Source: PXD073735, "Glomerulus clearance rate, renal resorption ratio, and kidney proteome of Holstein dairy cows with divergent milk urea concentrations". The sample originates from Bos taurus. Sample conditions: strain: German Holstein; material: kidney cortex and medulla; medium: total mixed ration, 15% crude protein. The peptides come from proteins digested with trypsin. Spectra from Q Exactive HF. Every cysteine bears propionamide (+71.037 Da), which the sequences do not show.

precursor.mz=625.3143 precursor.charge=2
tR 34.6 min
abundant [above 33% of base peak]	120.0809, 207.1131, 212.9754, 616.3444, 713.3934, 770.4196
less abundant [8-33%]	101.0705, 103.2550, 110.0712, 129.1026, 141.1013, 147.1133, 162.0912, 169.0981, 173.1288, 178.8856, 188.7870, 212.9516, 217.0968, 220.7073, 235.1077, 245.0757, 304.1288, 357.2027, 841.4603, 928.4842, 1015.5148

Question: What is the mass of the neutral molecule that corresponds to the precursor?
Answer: 1248.614 Da [(m/z − 1.00728) × 2].

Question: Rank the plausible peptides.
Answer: FSSSAGPPPAGFK, 99%

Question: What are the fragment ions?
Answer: {"y1": 147.1133, "y6": 616.3444, "y7": 713.3934, "y7++": 357.2027, "y8": 770.4196, "y9": 841.4603, "y10": 928.4842, "y11": 1015.5148, "b2": 235.1077, "y1-H2O": 129.1026, "b2-H2O": 217.0968, "b3-H2O": 304.1288, "a2": 207.1131, "int(PA-CO)": 141.1013, "int(PA)": 169.0981, "F immonium": 120.0809}